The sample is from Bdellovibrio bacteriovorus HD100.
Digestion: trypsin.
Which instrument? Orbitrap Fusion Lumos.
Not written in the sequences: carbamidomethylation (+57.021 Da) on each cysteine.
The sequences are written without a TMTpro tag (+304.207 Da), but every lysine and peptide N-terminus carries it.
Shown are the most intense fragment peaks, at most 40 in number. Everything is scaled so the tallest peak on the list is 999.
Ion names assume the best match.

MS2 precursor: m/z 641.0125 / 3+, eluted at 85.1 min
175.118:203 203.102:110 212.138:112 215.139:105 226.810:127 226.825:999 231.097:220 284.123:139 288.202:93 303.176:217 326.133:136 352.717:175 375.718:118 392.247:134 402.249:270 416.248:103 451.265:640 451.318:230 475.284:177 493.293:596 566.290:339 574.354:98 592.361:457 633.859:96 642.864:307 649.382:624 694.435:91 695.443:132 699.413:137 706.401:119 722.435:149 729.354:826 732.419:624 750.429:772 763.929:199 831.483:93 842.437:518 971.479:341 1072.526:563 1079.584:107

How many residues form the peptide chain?
Residues: 14.

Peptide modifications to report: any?
None to report.

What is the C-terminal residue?
Residue: arginine (R).

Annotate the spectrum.
y1 175.12
int TE-CO 203.10
int TE 231.10
y2 288.20
b1 392.25
y3 451.27
b2-H2O 475.28
b2 493.29
y4 566.29
b3-H2O 574.35
b3 592.36
b4 649.38
a5 722.44
y5 729.35
b5-H2O 732.42
b5 750.43
b6-H2O 831.48
y6 842.44
y7 971.48
y8 1072.53
b8 1079.58

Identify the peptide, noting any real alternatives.
STVGTVTEIYDYLR (prob. 99%)

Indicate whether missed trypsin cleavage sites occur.
None were missed.

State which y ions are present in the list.
y1, y2, y3, y4, y5, y6, y7 and y8.

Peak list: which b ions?
b1, b2, b3, b4, b5 and b8.